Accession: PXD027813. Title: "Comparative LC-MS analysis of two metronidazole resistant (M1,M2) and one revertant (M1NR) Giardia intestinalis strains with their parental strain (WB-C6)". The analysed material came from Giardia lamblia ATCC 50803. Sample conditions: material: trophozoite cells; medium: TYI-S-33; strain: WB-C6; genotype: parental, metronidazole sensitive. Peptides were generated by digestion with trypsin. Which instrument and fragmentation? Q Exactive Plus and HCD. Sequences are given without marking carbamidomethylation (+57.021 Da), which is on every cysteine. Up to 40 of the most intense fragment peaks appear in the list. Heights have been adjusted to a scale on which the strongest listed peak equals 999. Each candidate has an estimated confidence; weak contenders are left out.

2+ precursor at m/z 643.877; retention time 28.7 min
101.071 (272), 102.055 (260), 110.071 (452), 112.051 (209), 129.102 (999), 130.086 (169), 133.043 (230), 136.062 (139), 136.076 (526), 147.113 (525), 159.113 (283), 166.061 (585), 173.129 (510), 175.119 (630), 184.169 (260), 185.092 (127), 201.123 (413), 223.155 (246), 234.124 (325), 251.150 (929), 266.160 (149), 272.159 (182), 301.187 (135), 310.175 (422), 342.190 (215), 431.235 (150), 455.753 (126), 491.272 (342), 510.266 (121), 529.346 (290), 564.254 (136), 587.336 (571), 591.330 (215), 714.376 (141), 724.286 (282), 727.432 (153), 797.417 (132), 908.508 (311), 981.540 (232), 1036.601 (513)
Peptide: IHKVDTAVIYK
Conf.: 0.99
Monoisotopic mass: 1285.7394 Da
Explained intensity: 45%
Cleavages seen: 5 of 10
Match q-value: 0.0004
Observed mass: 1285.739 Da
Order not shown by the fragments: V4-I9
Matched peaks:
mz,ion
147.113,y1
310.175,y2
908.508,y8
1036.601,y9
587.336,y10^2
251.150,b2
129.102,y1-H2O
130.086,y1-NH3
223.155,a2
272.159,internal-TAV
110.071,imm H
136.076,imm Y